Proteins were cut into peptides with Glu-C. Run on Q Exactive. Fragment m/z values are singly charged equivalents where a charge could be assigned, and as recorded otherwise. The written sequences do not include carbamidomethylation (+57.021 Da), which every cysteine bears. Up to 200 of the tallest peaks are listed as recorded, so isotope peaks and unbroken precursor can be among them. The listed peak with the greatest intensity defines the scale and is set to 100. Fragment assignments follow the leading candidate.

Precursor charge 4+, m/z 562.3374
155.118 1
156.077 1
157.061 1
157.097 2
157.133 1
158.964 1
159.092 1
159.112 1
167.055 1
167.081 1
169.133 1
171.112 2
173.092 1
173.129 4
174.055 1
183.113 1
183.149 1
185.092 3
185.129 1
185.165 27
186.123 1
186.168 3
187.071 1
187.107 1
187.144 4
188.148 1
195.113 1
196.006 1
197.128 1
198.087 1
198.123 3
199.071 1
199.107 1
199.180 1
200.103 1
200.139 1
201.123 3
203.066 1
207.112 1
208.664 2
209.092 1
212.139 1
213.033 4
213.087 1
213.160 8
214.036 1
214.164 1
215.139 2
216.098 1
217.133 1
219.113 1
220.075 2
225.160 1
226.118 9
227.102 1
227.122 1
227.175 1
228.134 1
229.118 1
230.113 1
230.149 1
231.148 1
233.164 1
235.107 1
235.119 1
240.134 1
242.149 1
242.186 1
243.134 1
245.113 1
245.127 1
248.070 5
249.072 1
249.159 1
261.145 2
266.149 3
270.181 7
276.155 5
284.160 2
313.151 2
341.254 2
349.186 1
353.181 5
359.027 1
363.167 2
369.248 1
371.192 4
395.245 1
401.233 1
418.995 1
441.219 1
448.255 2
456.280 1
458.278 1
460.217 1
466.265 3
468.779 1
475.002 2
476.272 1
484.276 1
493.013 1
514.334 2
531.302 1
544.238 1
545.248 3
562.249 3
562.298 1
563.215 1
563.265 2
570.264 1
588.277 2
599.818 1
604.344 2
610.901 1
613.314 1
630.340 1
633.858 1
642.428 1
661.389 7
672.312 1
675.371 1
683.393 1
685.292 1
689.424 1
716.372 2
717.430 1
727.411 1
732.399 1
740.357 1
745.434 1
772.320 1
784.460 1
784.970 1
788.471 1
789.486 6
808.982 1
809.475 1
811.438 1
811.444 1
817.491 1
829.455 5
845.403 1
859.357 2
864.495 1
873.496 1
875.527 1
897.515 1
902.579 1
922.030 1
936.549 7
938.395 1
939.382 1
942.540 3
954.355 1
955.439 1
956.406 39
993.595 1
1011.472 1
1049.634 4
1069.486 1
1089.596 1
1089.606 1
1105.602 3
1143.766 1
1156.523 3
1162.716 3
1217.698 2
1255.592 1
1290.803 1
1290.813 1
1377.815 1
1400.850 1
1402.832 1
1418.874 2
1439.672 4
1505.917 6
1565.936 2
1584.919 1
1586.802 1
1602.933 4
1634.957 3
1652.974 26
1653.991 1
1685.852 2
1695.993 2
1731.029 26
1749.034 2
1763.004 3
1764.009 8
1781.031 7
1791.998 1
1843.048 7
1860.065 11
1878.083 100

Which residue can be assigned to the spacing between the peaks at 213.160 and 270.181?
Observed 57.021, residue mass 57.021, matched to glycine (G).

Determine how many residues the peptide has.
20 residues in total.

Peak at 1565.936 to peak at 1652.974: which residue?
The residue mass of serine (S) is 87.032, which matches the gap of 87.038.

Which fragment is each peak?
ion	m/z
int GV	157.097
int VP-CO	169.133
int IG	171.112
int SL-CO	173.129
int SL-H2O	183.113
a(2)	185.165
int KG	186.123
a(2) M+1	186.168
int VP	197.128
int QS-H2O	198.087
int PQ-CO	198.123
int LI-CO	199.180
int SL	201.123
int SF-CO	207.112
b(2)	213.160
b(2) M+1	214.164
int QS	216.098
int PQ	226.118
int PQ M+1	227.122
int LI	227.175
int SF	235.107
a(3)	242.186
b(3)	270.181
y(2)	276.155
int PQS	313.151
a(4)	341.254
int QSF	363.167
b(4)	369.248
y(7)++	395.245
int PQSF	460.217
y(8)++	468.779
y(4)	476.272
int PQSFQ	588.277
y(6)	661.389
int PQSFQK	716.372
y(7)	789.486
b(8)-NH3	811.438
y(8)	936.549
y(9)	1049.634
y(10)	1162.716
y(11)	1290.803
y(12)-H2O	1400.850
y(12)	1418.874
y(13)	1565.936
y(14)-H2O	1634.957
y(14)	1652.974
y(14) M+1	1653.991
y(15)-H2O	1763.004
y(15)-NH3	1764.009
y(15)	1781.031
y(16)-H2O	1860.065
y(16)	1878.083

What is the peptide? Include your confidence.
1. VIGVPQSFQKLIFKGKSLKE	0.99

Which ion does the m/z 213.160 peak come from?
That peak, m/z 213.160, is b(2): the first 2 residues (VI), charge 1+.

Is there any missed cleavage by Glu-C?
None were missed.